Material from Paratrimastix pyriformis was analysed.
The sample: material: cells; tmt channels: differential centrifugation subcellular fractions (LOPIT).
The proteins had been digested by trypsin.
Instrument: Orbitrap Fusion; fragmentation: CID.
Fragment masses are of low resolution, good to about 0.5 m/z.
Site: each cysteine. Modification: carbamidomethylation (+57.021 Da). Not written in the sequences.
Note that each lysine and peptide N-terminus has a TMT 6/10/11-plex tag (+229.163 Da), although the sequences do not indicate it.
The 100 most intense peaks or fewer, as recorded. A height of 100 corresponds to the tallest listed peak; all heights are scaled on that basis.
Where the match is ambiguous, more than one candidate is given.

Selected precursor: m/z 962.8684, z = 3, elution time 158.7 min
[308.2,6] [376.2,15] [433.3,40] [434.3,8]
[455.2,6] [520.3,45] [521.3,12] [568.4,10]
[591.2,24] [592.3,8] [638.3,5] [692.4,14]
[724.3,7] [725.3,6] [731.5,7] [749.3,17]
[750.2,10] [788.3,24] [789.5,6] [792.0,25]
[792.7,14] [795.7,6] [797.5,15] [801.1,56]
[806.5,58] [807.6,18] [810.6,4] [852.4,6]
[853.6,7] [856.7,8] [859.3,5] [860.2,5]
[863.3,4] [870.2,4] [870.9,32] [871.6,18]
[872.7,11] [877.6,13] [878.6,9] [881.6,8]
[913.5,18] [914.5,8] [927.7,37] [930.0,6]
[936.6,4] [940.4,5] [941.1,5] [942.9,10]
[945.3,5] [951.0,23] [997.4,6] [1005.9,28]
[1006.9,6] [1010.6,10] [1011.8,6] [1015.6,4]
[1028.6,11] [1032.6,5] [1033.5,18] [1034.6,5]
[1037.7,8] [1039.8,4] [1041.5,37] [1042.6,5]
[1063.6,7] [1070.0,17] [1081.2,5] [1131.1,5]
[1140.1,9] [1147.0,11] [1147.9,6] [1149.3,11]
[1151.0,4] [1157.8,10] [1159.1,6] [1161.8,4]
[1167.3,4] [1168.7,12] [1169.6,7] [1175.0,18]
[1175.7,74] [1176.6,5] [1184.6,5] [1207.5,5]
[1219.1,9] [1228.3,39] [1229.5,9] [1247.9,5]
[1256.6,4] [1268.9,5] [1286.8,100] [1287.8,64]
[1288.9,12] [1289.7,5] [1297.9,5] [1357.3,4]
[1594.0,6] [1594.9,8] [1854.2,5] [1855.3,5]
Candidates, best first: {"AVTDALLDEEPPLFIGVAGGTASGK": 0.99}
Modified residues: only the fixed ones
Monoisotopic mass: 2885.5792 Da
Precursor mass error: +1.4 ppm
Matched intensity: 60%
Bonds covered: 14 of 24
Protein: uridine/cytidine kinase (PAPYR_9738, A0ABQ8UAA0)
Position in protein: 118-142
Organism: Paratrimastix pyriformis
Termini: one end was not made by the enzyme
Order taken from the database: A1-L7, P11-L13, G16-V17
Marked peaks:
- 376.2: y1+
- 433.3: y2+
- 434.3: y2+ 13C
- 520.3: y3+
- 521.3: y3+ 13C
- 591.2: y4+
- 592.3: y4+ 13C
- 692.4: y5+
- 749.3: y6+
- 750.2: y6+ 13C
- 788.3: y7-H2O+ or b13-H2O++
- 792.0: y15-H2O++
- 797.5: b13++
- 801.1: y15++
- 806.5: y7+
- 807.6: y7+ 13C
- 870.9: b14++
- 877.6: y8+
- 878.6: y8+ 13C
- 913.5: b7+
- 914.5: b7+ 13C
- 927.7: b15++
- 930.0: y17++
- 1005.9: b17++
- 1010.6: b8-H2O+
- 1015.6: y10-H2O+
- 1028.6: b8+
- 1033.5: y10+
- 1034.6: y10+ 13C
- 1041.5: b18++
- 1070.0: b19++
- 1175.0: b22-H2O++
- 1286.8: b10+
- 1287.8: b10+ 13C
- 1594.0: b13+